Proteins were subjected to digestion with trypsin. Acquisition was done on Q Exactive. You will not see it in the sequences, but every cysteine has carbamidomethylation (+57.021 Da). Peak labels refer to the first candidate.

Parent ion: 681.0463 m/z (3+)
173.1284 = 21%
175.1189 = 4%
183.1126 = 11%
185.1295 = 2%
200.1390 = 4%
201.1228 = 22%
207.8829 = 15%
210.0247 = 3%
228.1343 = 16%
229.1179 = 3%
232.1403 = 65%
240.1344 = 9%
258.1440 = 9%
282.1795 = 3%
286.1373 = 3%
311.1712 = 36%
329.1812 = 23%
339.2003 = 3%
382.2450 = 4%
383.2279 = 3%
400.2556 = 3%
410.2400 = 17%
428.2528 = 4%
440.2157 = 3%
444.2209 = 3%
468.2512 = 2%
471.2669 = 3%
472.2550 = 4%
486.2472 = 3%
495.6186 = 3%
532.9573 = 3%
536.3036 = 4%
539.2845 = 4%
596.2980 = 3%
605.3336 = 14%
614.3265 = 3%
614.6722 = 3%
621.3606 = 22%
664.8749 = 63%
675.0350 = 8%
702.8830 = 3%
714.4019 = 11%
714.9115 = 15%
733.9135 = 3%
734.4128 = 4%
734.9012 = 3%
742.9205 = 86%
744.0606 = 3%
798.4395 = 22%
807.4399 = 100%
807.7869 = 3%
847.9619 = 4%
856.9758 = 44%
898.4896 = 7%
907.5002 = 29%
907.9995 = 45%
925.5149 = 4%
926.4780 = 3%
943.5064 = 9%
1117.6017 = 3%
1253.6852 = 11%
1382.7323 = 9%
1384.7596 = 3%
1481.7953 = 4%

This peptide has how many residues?
20 amino acid residues.

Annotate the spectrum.
173.1284 (int VT-CO) | 175.1189 (y1) | 183.1126 (int VT-H2O) | 200.1390 (a3) | 201.1228 (int VT) | 228.1343 (b3) | 229.1179 (int VE) | 232.1403 (y2) | 240.1344 (int GVT-H2O) | 258.1440 (int GVT) | 286.1373 (int VEG) | 311.1712 (b4-H2O) | 329.1812 (b4) | 400.2556 (a5) | 410.2400 (b5-H2O) | 428.2528 (b5) | 444.2209 (y4) | 472.2550 (y8++) | 536.3036 (y9++) | 539.2845 (b6-H2O) | 596.2980 (b7-H2O) | 605.3336 (y17+++) | 621.3606 (y11++) | 664.8749 (y12++) | 675.0350 (p-H2O+++) | 714.4019 (y13++) | 733.9135 (y14-H2O++) | 734.4128 (y14-NH3++) | 742.9205 (y14++) | 798.4395 (y15-H2O++) | 807.4399 (y15++) | 847.9619 (y16-H2O++) | 856.9758 (y16++) | 898.4896 (y17-H2O++) | 907.5002 (y17++) | 907.9995 (y17++ M+1) | 926.4780 (y8-NH3) | 943.5064 (y8)

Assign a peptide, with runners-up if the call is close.
AGVTVEGVSGLKPVFRPDGR (confidence 0.99)